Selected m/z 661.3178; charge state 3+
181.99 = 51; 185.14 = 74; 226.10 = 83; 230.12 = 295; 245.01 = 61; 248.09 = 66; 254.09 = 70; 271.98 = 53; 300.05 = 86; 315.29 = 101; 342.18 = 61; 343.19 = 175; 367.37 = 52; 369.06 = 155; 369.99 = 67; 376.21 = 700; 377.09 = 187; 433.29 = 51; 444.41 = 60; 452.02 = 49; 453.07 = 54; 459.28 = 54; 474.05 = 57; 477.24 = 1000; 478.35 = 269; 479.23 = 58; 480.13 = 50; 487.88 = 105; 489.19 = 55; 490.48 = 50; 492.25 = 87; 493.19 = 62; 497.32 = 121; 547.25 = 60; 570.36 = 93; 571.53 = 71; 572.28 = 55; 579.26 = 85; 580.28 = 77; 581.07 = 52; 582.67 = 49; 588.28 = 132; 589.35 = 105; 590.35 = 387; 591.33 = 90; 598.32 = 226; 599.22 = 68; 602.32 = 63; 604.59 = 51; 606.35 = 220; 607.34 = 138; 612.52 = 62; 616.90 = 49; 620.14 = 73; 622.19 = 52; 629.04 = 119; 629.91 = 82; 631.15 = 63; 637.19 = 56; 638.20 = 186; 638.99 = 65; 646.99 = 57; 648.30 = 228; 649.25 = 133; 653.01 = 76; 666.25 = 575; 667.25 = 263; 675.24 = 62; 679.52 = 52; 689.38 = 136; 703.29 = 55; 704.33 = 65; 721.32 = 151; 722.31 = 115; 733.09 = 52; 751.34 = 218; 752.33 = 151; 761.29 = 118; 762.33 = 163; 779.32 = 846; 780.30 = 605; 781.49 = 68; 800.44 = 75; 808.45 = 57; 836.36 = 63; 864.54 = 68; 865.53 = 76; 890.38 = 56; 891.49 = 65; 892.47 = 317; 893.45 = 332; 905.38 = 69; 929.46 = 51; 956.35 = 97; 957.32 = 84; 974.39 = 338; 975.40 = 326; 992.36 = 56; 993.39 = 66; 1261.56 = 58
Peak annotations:
477.24  y2+
779.32  b5+
376.21  y1+
666.25  b4+
892.47  b6+
478.35  y2+ isotope
667.25  b4+ isotope
648.30  b4-H2O+
606.35  y3+
751.34  a5+
721.32  y4+
588.28  y3-H2O+
629.04  precursor-H3PO4+++
761.29  b5-H2O+
492.25  b2+
579.26  b3+
905.38  y6-H2O+
836.36  y5+
602.32  y8++
1261.56  b9+
992.36  y7-H3PO4+
703.29  y4-H2O+
459.28  y2-H2O+
Putative IDs:
1) [TMT6plex]-FDSSLLS[Phospho]SDDETK[TMT6plex] (confidence 50%)
2) [TMT6plex]-FDSSLLSS[Phospho]DDETK[TMT6plex] (confidence 50%)
Protein's organism: Homo sapiens
Precursor neutral mass: 1980.932 Da

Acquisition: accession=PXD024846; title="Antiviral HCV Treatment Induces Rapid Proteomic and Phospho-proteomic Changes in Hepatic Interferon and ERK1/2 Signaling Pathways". The sample was prepared from Homo sapiens. Experimental condition: material: liver biopsy; clinical group: chronic hepatitis C virus infection; treatment: before and after direct-acting antiviral therapy mixed in TMT plex. Run on Orbitrap Fusion. Fragment tolerance: 0.5 m/z.